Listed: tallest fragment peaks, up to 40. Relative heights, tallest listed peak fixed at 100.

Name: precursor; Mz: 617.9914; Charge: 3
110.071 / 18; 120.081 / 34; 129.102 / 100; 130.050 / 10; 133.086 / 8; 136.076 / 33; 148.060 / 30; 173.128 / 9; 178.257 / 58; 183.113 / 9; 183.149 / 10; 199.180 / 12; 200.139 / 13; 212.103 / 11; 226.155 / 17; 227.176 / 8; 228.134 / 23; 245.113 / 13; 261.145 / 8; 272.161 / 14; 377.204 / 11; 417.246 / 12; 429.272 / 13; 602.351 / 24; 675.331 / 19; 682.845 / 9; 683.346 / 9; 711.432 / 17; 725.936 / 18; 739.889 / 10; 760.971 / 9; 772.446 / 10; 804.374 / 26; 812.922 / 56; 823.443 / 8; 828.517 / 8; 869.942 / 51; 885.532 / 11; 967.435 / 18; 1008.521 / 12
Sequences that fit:
  INFLRQLYEEEIRE, probability 99%
PTMs: none
Formula: C83H130N22O26
Backbone bonds with an ion: 9 of 13
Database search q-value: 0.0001
Protein's organism: Homo sapiens
Ions assigned:
120.081 immonium F
130.050 y1-H2O
136.076 immonium Y
148.060 y1
200.139 a2
228.134 b2
417.246 y3
675.331 y5
682.845 y10++
683.346 y10++ iso1
772.446 b6
804.374 y6
812.922 y12++
869.942 y13++
885.532 b7
967.435 y7

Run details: Taxonomy: Homo sapiens. Conditions of this sample: material: cell lysate affinity pull-down; extract: anti-HA pull-down. The proteins were cleaved with Glu-C. The instrument in this experiment was Orbitrap Fusion Lumos; ions were fragmented by HCD.